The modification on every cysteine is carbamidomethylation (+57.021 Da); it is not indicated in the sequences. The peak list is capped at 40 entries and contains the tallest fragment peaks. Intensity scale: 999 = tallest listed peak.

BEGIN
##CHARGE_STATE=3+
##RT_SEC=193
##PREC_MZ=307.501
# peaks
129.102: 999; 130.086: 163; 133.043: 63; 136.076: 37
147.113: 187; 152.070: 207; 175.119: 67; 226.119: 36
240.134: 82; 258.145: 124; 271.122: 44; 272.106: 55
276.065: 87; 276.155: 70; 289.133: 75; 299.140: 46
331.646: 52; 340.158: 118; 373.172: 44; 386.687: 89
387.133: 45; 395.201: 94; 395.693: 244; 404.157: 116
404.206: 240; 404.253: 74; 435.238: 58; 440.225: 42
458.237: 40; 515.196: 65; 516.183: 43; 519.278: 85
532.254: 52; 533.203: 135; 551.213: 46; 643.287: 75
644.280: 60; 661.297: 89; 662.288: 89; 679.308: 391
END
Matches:
1. IKCDKEK (high, 99%)
Explained intensity: 76% | Source protein: Endoplasmin (Hsp90b1, P08113) | Organism: Mus musculus
Ions assigned: {"y1": 147.113, "y2": 276.155, "y3": 404.253, "y4": 519.278, "y5": 679.308, "y5^2": 340.158, "y6^2": 404.206, "y1-H2O": 129.102, "y1-NH3": 130.086, "y2-H2O": 258.145, "y5-H2O": 661.297, "y5-NH3": 662.288, "y5-NH3^2": 331.646, "y6-H2O^2": 395.201, "y6-NH3^2": 395.693, "internal CD": 276.065, "internal KC": 289.133, "internal DKE": 373.172, "internal KCD": 404.157, "internal KCDK": 532.254, "internal CDKE": 533.203, "imm C(cam)": 133.043}

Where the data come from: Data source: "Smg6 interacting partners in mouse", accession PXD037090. The specimen is from Mus musculus. Enzyme used for proteolysis: trypsin. Instrument used: LTQ Orbitrap Elite. Fragmentation used: HCD.